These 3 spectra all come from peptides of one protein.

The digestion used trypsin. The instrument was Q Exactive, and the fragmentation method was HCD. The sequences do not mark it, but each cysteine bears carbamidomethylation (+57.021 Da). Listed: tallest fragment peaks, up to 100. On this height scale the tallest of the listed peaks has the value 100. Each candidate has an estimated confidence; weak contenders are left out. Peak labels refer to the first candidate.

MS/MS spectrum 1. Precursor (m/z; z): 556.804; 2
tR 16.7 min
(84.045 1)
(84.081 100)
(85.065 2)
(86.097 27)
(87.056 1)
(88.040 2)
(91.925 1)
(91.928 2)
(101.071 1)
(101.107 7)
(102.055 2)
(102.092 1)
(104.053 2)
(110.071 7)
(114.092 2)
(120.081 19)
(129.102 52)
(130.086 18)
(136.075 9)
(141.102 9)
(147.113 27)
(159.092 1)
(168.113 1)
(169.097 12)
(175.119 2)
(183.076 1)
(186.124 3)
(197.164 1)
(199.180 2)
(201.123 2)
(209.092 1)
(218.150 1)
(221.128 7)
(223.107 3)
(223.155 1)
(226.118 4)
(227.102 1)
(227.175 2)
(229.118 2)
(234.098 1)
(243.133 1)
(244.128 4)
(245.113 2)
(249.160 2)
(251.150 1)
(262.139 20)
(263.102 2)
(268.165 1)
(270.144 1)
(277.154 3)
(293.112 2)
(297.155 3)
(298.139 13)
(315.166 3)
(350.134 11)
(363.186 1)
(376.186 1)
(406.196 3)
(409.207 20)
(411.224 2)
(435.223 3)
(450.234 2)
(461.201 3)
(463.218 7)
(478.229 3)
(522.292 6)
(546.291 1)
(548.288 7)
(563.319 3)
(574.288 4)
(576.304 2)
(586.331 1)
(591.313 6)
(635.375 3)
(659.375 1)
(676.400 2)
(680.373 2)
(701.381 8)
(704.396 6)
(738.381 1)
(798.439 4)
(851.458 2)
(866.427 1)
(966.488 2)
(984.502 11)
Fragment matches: y1 147.113, y2 262.139, y3 409.207, y4 522.292, y5 635.375, y6 798.439, y8 984.502, b2 186.124, b3 315.166, b4 478.229, b5 591.313, b6 704.396, b7 851.458, b8 966.488, y1-H2O 129.102, y1-NH3 130.086, y2-H2O 244.128, y2-NH3 245.113, b2-H2O 168.113, b2-NH3 169.097, b3-H2O 297.155, b3-NH3 298.139, b4-NH3 461.201, b5-NH3 574.288, a1 101.107, a4 450.234, a5 563.319, a6 676.400, precursor-NH3++ 548.288, internal-LI-CO 199.180, internal-LI 227.175, internal-YL-CO 249.160, internal-FD 263.102, internal-YL 277.154, internal-EY 293.112, internal-GEY 350.134, internal-IFD 376.186, internal-EYL 406.196, internal-GEYL 463.218, immonium E-H2O 84.045, immonium K-NH3 84.081, immonium L/I 86.097, immonium D 88.040, immonium E 102.055, immonium F 120.081, immonium Y 136.075
What it could be:
- KGEYLIFDK	confident, 99%

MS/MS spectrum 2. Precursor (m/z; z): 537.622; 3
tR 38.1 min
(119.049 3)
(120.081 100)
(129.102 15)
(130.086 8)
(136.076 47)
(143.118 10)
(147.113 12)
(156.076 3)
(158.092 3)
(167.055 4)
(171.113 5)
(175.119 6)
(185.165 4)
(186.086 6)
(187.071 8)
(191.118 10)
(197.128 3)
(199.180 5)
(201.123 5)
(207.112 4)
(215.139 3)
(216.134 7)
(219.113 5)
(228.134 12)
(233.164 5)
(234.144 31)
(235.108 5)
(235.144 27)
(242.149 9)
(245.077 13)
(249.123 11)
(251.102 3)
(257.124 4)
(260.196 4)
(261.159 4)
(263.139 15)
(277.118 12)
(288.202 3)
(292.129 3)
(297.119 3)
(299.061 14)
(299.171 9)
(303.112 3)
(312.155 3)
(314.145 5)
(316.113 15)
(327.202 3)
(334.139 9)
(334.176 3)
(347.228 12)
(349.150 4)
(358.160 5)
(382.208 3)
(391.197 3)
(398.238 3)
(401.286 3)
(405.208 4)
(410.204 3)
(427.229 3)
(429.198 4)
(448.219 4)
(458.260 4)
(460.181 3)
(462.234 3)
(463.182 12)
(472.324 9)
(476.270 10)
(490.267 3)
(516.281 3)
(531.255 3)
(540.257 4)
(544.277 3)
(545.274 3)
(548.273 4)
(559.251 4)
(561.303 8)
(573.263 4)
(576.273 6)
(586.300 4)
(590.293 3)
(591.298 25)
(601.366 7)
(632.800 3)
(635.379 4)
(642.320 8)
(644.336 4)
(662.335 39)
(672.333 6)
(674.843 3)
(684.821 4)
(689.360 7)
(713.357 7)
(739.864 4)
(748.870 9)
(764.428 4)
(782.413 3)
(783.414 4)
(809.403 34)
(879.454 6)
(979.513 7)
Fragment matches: y1 147.113, y2 234.144, y3 347.228, y4 476.270, y5 591.298, y6 662.335, y7 809.403, y7++ 405.208, y9 979.513, b2 263.139, b4 490.267, b5 561.303, b7 689.360, y1-H2O 129.102, y1-NH3 130.086, y2-H2O 216.134, y4-H2O 458.260, b5-NH3 544.277, b7-NH3 672.333, a2 235.144, internal-GL-CO 143.118, internal-NA-CO 158.092, internal-GL 171.113, internal-NA 186.086, internal-AD 187.071, internal-FA-CO 191.118, internal-IS 201.123, internal-FA 219.113, internal-IN 228.134, internal-LF-CO 233.164, internal-AGL 242.149, internal-DE 245.077, internal-NAA 257.124, internal-LF 261.159, internal-INA 299.171, internal-NAAG 314.145, internal-ADE 316.113, internal-VIN 327.202, internal-FAD 334.139, internal-DEI 358.160, internal-VINA 398.238, internal-ADEI 429.198, internal-FADE 463.182, immonium F 120.081, immonium Y 136.076
What it could be:
- YVINAAGLFADEISK	confident, 99%
Looks chimeric with: QRIEDALM[Oxidation]DFLLK, 3+, precursor 536.62. Ions: y2 260.196, y5 635.379, b5 642.320, b6 713.357, y6 782.413

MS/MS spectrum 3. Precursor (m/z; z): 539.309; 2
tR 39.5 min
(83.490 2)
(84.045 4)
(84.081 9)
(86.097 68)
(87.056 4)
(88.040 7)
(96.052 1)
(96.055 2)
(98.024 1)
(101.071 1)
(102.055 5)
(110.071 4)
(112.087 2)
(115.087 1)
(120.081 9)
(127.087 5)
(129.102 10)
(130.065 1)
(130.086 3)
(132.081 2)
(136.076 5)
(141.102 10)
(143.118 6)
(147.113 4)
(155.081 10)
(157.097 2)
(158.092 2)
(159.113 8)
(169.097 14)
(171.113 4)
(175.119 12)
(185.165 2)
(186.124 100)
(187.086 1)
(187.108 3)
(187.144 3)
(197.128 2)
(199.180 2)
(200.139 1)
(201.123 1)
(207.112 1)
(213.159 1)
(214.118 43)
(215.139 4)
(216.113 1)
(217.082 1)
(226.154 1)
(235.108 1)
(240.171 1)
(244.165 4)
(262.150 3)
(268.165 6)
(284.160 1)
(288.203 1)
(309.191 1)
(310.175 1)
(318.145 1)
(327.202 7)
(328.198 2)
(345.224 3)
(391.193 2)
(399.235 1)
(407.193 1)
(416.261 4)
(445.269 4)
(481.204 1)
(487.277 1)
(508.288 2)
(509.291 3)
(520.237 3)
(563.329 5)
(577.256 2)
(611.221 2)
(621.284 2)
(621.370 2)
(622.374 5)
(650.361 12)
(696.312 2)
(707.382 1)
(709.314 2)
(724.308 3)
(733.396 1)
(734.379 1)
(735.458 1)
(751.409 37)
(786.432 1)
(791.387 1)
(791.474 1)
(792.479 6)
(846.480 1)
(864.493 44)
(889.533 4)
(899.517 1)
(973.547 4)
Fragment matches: y1 175.119, y2 288.203, y3 345.224, y4 416.261, y5 563.329, y6 650.361, y7 751.409, y8 864.493, b2 214.118, b3 327.202, y1-NH3 158.092, y3-NH3 328.198, y4-NH3 399.235, y7-NH3 734.379, y8-H2O 846.480, b3-H2O 309.191, b3-NH3 310.175, a1 87.056, a2 186.124, internal-GL-CO 143.118, internal-GL 171.113, internal-VI-CO 185.165, internal-IT-CO 187.144, internal-IT-H2O 197.128, internal-SF-CO 207.112, internal-VI 213.159, internal-IT 215.139, internal-SF 235.108, internal-TSFA 407.193, immonium L/I 86.097, immonium R-NH3 112.087, immonium F 120.081
What it could be:
- NVITSFAGLR	confident, 99%
Looks chimeric with: SVPGIIYGLR, 2+, precursor 537.82. Ions: b2 187.108, b3 284.160, y4 508.288, y5 621.370, y7 791.474

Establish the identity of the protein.
FAD dependent oxidoreductase (TEPIRE1_0625, F4LVR3, Tepidanaerobacter acetatoxydans).

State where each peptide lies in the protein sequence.
YVINAAGLFADEISK (196-210), KGEYLIFDK (223-231), NVITSFAGLR (302-311).

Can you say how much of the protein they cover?
In residues: 34 of 490, or 7%.